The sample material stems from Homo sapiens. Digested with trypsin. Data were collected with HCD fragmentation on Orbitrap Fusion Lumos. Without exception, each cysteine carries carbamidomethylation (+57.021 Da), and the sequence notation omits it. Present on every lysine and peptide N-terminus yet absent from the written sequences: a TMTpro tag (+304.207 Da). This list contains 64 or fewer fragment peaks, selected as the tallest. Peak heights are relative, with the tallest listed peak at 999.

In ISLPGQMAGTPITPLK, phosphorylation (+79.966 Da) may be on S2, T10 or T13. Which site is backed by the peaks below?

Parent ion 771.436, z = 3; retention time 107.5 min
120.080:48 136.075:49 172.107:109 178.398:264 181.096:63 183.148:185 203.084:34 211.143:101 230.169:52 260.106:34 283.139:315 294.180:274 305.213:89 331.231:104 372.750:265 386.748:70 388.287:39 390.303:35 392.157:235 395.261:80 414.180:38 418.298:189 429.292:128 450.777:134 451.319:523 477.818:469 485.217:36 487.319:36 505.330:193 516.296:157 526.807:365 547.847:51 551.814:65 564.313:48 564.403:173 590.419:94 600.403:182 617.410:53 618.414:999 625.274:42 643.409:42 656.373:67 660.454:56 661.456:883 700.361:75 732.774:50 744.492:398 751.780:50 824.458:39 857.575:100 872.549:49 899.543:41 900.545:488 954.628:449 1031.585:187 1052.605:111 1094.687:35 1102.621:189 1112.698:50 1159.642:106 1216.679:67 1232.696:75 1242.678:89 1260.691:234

The modification lies on T13, hence ISLPGQMAGTPIT(ph)PLK. Compatible with y(6)^2+ at 526.807, y(6) at 1052.605 and b(10) at 1260.691: T13. Not compatible: T10. Agreement with y(6)^2+ at 526.807, b(3) at 618.414 and b(6) at 900.545 is found for T13 but not for S2.

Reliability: 99%
Peak identities: int(LP-CO) at 183.148, int(MA) at 203.084, int(LP) at 211.143, int(QM) at 260.106, int(PGQ) at 283.139, cleaved tag at 305.213, y(3)^2+ at 331.231, y(4)-H3PO4^2+ at 372.750, a(1) at 390.303, int(PIT(ph)) at 392.157, int(PGQM) at 414.180, b(1) at 418.298, y(5)-H3PO4^2+ at 429.292, y(1) at 451.319, y(6)-H3PO4^2+ at 477.818, int(PGQMA) at 485.217, b(2)-H2O at 487.319, b(2) at 505.330, y(6)^2+ at 526.807, y(2) at 564.403, a(3) at 590.419, b(3)-H2O at 600.403, b(3) at 618.414, y(3) at 661.456, y(4)-H3PO4 at 744.492, y(4)-H2O at 824.458, y(5)-H3PO4 at 857.575, a(6) at 872.549, b(6) at 900.545, y(6)-H3PO4 at 954.628, b(7) at 1031.585, y(6) at 1052.605, b(8) at 1102.621, y(8)-H3PO4 at 1112.698, b(9) at 1159.642, a(10) at 1232.696, b(10)-H2O at 1242.678, b(10) at 1260.691